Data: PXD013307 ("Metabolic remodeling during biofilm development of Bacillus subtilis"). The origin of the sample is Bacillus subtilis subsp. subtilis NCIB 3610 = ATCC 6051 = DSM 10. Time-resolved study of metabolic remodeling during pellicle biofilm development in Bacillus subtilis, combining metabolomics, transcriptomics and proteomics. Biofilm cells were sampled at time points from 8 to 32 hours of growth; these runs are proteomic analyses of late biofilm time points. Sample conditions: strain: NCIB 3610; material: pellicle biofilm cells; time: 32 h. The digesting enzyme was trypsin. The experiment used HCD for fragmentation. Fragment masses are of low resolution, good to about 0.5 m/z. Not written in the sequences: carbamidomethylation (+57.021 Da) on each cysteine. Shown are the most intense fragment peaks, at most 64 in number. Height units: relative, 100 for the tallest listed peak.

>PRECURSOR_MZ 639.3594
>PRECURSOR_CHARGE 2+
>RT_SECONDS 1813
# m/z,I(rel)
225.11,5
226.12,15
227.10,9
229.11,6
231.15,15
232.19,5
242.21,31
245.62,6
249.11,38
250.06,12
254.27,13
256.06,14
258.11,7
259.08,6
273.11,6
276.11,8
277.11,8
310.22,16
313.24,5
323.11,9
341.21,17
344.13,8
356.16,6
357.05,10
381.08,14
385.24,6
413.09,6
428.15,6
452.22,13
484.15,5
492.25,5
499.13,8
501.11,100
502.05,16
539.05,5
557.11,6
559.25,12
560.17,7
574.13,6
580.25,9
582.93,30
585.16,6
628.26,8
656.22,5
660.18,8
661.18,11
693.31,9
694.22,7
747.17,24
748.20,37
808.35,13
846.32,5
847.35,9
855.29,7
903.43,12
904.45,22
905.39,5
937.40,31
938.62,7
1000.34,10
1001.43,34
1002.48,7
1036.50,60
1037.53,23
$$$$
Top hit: IKVEDIQAAYK
Assignment confidence: 99%
Modifications: none
Theoretical neutral mass: 1276.7027 Da
Explained intensity: 33%
Protein: Protease synthase and sporulation protein PAI 2 (paiB, P21341)
Protein's organism: Bacillus subtilis
Stretches of unproven order: Q7-A8, Y10-K11
Annotation: 225.11 -> b2-NH3 | 242.21 -> b2 | 310.22 -> y2 | 313.24 -> a3 | 323.11 -> b3-H2O | 341.21 -> b3 | 381.08 -> y3 | 452.22 -> y4 or b4-H2O | 580.25 -> y5 | 582.93 -> y10++ | 585.16 -> b5 | 693.31 -> y6 | 808.35 -> y7 | 937.40 -> y8 | 1036.50 -> y9 | 1037.53 -> y9 iso1